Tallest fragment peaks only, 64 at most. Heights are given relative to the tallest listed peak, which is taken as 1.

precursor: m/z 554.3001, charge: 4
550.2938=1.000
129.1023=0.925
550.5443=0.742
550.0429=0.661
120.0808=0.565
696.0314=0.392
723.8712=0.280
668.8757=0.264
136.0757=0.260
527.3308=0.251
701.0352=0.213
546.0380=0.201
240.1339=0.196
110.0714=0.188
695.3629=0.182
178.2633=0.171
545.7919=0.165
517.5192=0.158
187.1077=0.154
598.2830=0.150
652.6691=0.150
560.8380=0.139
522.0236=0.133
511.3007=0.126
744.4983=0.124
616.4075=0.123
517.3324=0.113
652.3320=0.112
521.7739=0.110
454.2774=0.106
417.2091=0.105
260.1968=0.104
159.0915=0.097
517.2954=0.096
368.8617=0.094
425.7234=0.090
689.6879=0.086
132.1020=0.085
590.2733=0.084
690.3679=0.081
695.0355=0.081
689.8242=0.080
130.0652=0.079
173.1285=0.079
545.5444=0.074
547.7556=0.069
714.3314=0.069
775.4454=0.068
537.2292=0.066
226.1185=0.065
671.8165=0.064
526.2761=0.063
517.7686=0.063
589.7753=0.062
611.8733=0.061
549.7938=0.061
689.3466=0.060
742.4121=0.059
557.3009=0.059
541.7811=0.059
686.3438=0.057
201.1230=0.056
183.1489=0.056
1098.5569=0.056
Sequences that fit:
1. KMREWFSETFQKVKEKL - confident
Mods: none; Molecular formula: C102H160N26O27S; Precursor mass error: +2.1 ppm; Matched intensity: 50%; From protein: Apolipoprotein C-I (APOC1, P02654); Position in protein: 63-79; Protein's organism: Homo sapiens; Neutral mass: 2213.171 Da
Fragment assignments: 550.2938 parent-NH3++++ isotope; 550.5443 parent-NH3++++ 2nd isotope; 550.0429 parent-NH3++++; 120.0808 imm(F); 696.0314 y16+++; 668.8757 y11++; 598.2830 b9++; 652.6691 b15+++ isotope; 560.8380 y9++; 744.4983 y6; 616.4075 y5; 517.3324 y4; 652.3320 b15+++; 260.1968 y2; 159.0915 imm(W); 132.1020 y1; 590.2733 b9-NH3++ isotope; 695.0355 b16+++; 547.7556 b8++; 714.3314 b5-NH3; 671.8165 b10++; 589.7753 b9-NH3++; 549.7938 parent-H2O++++; 742.4121 y12++; 557.3009 y13+++

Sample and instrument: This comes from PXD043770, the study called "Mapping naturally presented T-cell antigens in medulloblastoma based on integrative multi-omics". This one is from Homo sapiens. Sample details: material: brain tumor tissue; clinical group: medulloblastoma; extract: HLA class II immunoprecipitation (Tü39 and L243). Sample preparation did not include digestion with a protease. Fragmentation: HCD; instrument: Orbitrap Fusion Lumos.